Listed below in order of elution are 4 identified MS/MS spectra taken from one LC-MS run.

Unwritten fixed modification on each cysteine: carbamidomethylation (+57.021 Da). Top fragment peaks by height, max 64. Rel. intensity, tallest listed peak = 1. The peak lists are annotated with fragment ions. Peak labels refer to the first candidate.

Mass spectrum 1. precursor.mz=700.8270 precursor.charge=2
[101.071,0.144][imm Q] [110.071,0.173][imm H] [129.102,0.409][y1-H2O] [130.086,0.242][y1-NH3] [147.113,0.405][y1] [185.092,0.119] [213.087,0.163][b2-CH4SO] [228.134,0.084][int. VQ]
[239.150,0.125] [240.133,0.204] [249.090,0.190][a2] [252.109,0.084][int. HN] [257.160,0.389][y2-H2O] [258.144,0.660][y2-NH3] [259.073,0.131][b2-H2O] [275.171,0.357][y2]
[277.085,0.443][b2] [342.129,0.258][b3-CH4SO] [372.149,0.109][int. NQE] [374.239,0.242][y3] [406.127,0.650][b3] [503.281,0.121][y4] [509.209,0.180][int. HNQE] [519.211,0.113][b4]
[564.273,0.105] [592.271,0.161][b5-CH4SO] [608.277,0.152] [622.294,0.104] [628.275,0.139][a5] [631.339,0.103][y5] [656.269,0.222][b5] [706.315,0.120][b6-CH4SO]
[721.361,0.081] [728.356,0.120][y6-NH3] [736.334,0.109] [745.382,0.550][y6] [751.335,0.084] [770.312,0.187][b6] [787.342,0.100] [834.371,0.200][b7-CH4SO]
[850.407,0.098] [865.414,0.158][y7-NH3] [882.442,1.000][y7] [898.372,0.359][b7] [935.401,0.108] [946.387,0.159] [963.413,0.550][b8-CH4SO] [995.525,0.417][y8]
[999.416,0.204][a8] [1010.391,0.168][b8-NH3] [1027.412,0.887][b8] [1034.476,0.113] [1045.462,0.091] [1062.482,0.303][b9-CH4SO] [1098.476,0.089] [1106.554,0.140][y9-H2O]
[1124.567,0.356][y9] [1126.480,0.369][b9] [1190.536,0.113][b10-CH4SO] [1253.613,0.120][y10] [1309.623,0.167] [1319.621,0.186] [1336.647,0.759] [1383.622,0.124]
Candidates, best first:
1. M[+15.9949]EELHNQEVQK, high
Calculated mass: 1399.6402 Da
Mass error: -0.5 ppm
Explained intensity: 80%
Bonds covered: 10 of 10
Stretches of unproven order: none

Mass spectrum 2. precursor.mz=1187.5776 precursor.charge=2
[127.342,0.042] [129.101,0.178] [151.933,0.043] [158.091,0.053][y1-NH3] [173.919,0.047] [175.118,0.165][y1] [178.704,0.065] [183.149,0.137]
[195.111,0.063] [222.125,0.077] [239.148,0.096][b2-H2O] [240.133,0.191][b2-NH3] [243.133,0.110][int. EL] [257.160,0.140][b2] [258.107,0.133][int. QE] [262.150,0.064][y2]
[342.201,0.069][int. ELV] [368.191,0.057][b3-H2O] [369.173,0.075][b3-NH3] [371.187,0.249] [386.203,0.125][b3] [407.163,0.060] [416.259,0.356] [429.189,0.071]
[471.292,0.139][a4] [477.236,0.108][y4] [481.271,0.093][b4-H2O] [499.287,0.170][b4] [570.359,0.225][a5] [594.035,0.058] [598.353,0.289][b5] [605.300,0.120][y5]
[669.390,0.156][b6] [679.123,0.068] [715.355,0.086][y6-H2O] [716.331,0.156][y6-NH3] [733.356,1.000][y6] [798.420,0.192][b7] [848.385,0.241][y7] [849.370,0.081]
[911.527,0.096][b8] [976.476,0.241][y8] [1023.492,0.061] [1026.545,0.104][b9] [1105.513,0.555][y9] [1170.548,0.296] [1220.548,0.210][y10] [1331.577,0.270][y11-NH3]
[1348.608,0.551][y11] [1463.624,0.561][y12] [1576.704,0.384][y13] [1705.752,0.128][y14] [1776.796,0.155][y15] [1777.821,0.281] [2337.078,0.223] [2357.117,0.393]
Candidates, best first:
1. KQELVAELDQDEKDQQNTSR, high
Calculated mass: 2373.1408 Da
Mass error: -0.1 ppm
Explained intensity: 72%
Bonds covered: 17 of 19
Stretches of unproven order: K1-Q2, N17-T18

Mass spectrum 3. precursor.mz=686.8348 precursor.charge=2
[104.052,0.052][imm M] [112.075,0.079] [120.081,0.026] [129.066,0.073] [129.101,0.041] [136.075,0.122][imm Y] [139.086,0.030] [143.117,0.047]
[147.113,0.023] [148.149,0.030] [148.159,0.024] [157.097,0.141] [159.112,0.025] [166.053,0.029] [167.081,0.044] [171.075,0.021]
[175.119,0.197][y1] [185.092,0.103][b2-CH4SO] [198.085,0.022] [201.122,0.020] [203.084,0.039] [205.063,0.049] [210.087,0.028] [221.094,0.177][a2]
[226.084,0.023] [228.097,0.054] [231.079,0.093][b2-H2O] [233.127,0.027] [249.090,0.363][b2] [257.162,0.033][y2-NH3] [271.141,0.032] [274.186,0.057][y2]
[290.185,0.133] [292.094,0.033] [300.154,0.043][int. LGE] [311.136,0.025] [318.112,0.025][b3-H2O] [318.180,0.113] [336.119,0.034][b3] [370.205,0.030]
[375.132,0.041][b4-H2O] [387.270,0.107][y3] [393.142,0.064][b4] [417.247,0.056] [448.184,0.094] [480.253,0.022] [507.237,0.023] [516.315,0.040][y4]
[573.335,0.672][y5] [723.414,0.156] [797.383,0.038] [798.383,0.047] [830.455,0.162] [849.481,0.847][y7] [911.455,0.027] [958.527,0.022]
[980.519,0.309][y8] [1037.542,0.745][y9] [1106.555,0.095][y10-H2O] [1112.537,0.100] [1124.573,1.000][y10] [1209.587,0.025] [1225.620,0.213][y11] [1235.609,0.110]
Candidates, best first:
1. M[+15.9949]TSGMYLGEIVR, high
Calculated mass: 1371.6527 Da
Mass error: +1.7 ppm
Explained intensity: 72%
Bonds covered: 10 of 11
Stretches of unproven order: Y6-L7

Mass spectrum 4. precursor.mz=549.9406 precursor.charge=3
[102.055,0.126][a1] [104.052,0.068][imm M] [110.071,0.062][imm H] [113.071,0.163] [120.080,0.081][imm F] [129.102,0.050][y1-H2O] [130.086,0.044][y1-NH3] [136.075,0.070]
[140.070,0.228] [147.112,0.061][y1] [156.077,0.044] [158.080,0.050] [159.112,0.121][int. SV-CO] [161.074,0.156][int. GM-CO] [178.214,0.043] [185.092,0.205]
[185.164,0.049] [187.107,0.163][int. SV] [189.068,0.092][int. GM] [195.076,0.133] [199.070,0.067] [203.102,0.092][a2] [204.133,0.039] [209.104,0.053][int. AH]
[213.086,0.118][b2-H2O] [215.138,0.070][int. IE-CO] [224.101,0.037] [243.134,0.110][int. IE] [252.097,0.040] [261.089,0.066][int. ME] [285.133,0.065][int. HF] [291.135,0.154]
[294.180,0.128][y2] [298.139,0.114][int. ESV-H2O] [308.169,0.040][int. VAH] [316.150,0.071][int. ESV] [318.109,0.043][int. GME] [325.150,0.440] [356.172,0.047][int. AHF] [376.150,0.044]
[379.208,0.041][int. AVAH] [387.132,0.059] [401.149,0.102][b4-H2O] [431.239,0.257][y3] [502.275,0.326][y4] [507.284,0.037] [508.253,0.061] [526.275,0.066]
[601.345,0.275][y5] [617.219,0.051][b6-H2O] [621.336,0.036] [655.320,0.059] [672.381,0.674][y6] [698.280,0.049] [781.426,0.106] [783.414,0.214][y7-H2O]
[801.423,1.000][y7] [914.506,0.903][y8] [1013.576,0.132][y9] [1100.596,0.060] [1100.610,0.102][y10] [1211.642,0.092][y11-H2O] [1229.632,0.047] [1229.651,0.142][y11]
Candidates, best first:
1. ETGMESVIEAVAHFK, high
Calculated mass: 1646.7974 Da
Mass error: +1.6 ppm
Explained intensity: 73%
Bonds covered: 11 of 14
Stretches of unproven order: E1-M4

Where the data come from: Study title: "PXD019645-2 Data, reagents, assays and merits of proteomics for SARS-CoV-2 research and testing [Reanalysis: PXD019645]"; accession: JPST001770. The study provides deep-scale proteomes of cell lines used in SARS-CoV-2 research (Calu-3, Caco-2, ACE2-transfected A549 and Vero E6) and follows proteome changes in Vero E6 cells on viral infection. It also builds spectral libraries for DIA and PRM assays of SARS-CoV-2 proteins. The proteins were cleaved with trypsin. Run on Orbitrap Fusion Lumos.